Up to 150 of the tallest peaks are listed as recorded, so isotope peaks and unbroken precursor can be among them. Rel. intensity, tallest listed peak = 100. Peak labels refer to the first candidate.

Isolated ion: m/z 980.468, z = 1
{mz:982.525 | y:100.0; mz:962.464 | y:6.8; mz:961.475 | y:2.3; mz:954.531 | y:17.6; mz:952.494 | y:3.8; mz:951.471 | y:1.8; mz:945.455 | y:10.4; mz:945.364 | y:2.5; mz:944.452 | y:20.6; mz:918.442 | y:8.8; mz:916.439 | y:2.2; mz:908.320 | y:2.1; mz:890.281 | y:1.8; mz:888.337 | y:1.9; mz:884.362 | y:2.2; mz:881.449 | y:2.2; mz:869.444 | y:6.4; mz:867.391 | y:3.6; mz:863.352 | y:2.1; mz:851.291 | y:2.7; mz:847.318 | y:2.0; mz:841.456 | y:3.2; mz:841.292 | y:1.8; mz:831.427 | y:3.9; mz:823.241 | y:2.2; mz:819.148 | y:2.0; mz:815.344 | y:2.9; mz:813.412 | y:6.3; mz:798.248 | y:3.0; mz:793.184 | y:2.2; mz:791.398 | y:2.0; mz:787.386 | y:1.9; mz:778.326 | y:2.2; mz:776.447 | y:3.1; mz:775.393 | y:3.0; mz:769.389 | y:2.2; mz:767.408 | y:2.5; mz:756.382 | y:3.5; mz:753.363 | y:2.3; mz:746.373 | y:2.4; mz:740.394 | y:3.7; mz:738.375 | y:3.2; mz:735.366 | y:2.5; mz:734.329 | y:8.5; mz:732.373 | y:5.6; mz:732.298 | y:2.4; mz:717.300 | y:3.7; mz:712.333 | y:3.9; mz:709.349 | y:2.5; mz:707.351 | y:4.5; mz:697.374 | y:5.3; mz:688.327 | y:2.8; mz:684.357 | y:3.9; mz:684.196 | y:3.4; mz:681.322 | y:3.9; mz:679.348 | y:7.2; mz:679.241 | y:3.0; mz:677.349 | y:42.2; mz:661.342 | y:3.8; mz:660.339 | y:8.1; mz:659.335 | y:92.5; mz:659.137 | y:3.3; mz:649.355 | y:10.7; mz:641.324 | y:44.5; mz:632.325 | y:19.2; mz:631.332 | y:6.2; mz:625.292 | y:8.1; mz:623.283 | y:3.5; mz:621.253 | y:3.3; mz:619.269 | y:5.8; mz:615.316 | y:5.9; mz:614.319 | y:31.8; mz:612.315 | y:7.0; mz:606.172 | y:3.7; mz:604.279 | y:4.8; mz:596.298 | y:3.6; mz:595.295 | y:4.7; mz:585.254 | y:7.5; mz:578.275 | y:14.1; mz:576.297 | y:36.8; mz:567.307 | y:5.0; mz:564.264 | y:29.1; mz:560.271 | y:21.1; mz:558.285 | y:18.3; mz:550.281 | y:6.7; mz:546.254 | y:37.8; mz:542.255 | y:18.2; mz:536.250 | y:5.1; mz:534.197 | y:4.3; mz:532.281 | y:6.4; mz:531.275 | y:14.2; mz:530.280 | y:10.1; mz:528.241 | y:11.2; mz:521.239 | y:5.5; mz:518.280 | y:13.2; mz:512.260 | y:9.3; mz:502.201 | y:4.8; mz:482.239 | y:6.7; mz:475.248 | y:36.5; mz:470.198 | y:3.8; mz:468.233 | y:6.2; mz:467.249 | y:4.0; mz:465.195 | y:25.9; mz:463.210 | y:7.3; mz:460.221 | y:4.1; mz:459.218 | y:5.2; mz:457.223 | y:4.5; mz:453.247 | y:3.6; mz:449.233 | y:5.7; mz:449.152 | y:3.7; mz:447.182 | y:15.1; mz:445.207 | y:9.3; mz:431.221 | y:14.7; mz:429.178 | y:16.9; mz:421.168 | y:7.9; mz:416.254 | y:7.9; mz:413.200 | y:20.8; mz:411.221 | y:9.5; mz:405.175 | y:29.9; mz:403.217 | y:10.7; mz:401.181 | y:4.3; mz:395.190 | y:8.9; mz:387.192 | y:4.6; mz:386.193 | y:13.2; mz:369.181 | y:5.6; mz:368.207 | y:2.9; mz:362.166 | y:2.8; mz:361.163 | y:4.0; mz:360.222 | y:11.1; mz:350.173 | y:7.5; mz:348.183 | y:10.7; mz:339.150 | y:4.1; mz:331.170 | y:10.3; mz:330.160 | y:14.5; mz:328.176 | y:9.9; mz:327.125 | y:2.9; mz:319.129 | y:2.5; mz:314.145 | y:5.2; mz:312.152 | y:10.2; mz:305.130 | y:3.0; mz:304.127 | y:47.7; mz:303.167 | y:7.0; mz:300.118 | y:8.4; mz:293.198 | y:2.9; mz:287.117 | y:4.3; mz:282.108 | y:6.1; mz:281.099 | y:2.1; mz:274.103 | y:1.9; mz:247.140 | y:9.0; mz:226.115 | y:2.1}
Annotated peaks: {"247.14": "b2", "304.13": "y3", "305.13": "y3 13C", "312.15": "int IDT-H2O", "330.16": "int IDT", "360.22": "b3", "405.18": "y4", "475.25": "b4", "558.29": "b5-H2O", "576.30": "b5", "621.25": "y6", "649.36": "a6", "659.34": "b6-H2O", "660.34": "b6-H2O 13C", "661.34": "b6-H2O 13C2", "677.35": "b6", "734.33": "y7", "756.38": "b7-H2O", "813.41": "b8-H2O", "831.43": "b8", "962.46": "parent-H2O"}
Proposed sequence: FVIDTTPGM
Certainty: 99%
Modified residues: none; Chemical formula: C44H69N9O14S; Monoisotopic mass: 979.4685 Da; Bond coverage: 6 of 8; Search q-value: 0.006; Source protein: Deoxynucleotidyltransferase terminal-interacting protein 2 (DNTTIP2, Q5QJE6); Location: 489-497; Observed mass: 979.461 Da

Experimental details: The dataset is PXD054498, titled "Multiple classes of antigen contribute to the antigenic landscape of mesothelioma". The sample was obtained from Homo sapiens. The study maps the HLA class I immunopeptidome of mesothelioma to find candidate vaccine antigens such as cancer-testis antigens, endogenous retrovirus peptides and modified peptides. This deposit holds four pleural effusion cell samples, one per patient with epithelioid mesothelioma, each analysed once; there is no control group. Sample conditions: material: pleural effusion cells; clinical group: epithelioid malignant pleural mesothelioma; extract: HLA class I peptides (W6/32 immunoprecipitation). Take into account that no protease digestion was applied to these peptides. Instrument of acquisition: Bruker Daltonics timsTOF series.